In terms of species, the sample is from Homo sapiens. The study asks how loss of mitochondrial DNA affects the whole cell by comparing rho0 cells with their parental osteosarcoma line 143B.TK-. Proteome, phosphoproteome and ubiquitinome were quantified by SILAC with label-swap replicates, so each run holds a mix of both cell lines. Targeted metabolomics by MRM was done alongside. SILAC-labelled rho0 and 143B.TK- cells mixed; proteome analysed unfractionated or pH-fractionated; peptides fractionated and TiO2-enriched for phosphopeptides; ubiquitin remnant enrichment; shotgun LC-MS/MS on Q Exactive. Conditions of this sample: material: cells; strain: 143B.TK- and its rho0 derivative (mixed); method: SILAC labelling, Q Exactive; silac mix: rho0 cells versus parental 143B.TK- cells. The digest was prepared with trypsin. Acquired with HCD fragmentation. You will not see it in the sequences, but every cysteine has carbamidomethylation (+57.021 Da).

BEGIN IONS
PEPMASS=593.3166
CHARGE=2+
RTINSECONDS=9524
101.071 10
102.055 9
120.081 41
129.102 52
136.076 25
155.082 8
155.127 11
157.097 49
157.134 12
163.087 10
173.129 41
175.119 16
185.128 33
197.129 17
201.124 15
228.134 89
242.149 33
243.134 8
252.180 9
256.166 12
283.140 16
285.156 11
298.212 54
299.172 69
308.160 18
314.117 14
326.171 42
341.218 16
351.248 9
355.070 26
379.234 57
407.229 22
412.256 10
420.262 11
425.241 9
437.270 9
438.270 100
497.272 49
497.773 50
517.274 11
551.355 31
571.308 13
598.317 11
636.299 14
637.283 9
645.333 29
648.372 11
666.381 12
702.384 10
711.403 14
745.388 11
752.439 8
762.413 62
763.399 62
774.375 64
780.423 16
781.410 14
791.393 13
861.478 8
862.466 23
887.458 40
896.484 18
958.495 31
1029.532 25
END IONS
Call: [Carbamyl]-LAALEQNVER
Confidence: secure, 99%
Modifications: carbamylation on the N-terminus; Chemical formula: C49H84N16O18; Theoretical neutral mass: 1184.6150 Da; Precursor mass error: +3.1 ppm
Peak labels: imm(Q) at 101.071 | imm(E) at 102.055 | a1 at 129.102 | b1 at 157.097 | y1 at 175.119 | b2 at 228.134 | int(AAL) at 256.166 | b3 at 299.172 | b4 at 412.256 | y4 at 517.274 | y5 at 645.333 | y6 at 774.375 | y7 at 887.458 | y8 at 958.495 | y9 at 1029.532